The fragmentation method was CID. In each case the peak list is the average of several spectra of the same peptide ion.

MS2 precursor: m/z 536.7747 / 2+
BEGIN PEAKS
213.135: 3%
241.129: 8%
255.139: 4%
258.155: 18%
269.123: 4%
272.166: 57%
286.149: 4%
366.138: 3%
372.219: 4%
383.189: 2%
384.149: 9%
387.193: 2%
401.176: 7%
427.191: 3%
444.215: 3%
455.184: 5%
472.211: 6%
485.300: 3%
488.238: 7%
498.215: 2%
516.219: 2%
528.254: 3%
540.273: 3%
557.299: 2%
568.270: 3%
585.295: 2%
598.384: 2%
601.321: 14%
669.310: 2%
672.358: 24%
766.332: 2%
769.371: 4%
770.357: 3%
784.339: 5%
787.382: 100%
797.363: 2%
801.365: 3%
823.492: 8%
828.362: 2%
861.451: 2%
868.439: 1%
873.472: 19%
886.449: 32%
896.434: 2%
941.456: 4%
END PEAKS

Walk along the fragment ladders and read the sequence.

The precursor has m/z 536.7747 and charge 2+, which gives a neutral mass of 1071.535 Da.

y series, C-terminal residue first, counted from water plus a proton (19.018):
y2 272.166: +253.148 = maybe P + R; order not shown
y3 387.193: +115.027 = D
y4 488.238: +101.045 = T
y5 601.321: +113.083 = L/I
y6 672.358: +71.037 = A
y7 787.382: +115.024 = D
y8 886.449: +99.067 = V
Delta (MH+ - last y): 186.09 = W

The b ions, taken from the N-terminus, build up from a proton (1.007):
b2 286.149: +285.142 = maybe E + R, or V + W; order not shown
b3 401.176: +115.027 = D
b4 472.211: +71.035 = A
b5 585.295: +113.084 = L/I
b7 801.365: +216.070 = maybe D + T, or E + S; order not shown
From the end of the b ladder to the whole peptide (MH+, less water): 253.17 = maybe P + R; order not shown

What the steps support is WVDALTD[253.148 Da]; they leave the rest open. Leu and Ile weigh the same, so both are written L.

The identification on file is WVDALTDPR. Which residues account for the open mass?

- PR: calculated 253.154, observed 253.148
Peptide mass: 1071.535 Da (calculated).

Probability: 0.99
Marked peaks:
787.382: y7+
272.166: y2+
886.449: y8+
672.358: y6+
258.155: a2+
601.321: y5+
401.176: b3+
488.238: y4+
472.211: b4+
255.139: y2-NH3+
286.149: b2+
769.371: y7-H2O+
528.254: p-NH3++
770.357: y7-NH3+
801.365: b7+
444.215: a4+
585.295: b5+
557.299: a5+
387.193: y3+
868.439: y8-H2O+